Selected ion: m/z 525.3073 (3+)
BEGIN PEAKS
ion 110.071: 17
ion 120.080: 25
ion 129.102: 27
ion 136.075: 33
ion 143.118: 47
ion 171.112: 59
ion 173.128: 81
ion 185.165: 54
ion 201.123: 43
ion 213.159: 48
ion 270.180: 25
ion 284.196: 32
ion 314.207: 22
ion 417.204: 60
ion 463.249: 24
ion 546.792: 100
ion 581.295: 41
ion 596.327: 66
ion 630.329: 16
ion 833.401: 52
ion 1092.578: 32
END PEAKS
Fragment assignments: 1092.578 y10 | 546.792 y10^2 | 596.327 y11^2 +V | 171.112 b2 +VA | 270.180 b3 +V | 143.118 a2 | 284.196 int AVL | 110.071 imm. H
Best hit: VAVLVPAHDEAAIIR (confidence 0.90)
PTMs: none; Cleavages seen: 4 of 14; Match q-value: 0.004; Order taken from the database: V1-A2, P6-R15

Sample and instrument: Recorded for this sample: material: biological traces on historical clothing; extract: SDS-PAGE single band, trypsin digest. Proteins were subjected to digestion with trypsin. Mass spectrometer: Orbitrap Astral.